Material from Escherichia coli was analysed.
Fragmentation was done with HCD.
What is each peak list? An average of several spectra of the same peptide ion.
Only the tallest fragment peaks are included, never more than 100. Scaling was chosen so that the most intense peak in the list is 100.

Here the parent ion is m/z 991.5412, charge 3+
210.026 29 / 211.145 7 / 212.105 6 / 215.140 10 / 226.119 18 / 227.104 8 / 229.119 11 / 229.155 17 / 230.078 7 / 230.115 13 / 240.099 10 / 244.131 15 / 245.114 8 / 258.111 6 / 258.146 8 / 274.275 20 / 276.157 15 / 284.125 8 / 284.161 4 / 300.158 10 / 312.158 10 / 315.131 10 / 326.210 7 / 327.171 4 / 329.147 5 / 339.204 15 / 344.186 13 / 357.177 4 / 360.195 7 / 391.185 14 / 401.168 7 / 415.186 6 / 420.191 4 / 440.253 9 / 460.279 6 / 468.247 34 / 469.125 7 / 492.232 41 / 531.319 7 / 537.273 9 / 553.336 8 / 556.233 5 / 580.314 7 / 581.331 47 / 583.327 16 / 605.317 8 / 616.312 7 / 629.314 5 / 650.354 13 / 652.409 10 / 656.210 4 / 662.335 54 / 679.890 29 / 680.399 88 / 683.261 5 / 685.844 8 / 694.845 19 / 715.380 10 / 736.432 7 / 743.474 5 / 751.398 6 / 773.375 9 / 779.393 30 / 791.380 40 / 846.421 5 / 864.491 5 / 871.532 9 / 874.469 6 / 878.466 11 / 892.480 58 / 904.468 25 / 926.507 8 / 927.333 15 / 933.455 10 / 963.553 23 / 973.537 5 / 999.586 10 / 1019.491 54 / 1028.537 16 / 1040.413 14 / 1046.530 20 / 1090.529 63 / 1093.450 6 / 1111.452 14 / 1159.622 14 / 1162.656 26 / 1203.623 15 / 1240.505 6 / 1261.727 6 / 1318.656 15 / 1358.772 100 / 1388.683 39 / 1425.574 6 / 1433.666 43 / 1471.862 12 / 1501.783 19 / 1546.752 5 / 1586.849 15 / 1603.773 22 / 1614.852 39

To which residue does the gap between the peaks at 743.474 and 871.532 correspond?
The distance between the peaks is 128.058, which fits the residue mass of glutamine (Q), 128.059.

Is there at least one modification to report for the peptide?
No reportable modification.

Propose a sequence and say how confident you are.
GEQFDRLSLLNDILPVYQQVLAELAK
P(correct): 99%

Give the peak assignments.
1358.772 y12+
1614.852 b14+
1388.683 b12+
679.890 y12++
1162.656 y10+
1046.530 b9+
1501.783 b13+
694.845 b12++
1028.537 b9-H2O+
1586.849 a14+
1159.622 b10+
1471.862 y13+
315.131 b3+
933.455 b8+
715.380 int. PVYQQV
999.586 y9+
871.532 y8+
685.844 b12-H2O++
736.432 y13++
531.319 y5+
580.314 b10++
616.312 int. PVYQQ
360.195 int. PVY
751.398 b13++
1261.727 y11+
460.279 y4+
846.421 b7+
743.474 y7+
420.191 int. YQQ

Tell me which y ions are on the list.
y4, y5, y7, y8, y9, y10, y11, y12 and y13.

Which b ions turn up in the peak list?
b3, b7, b8, b9, b10, b12, b13 and b14.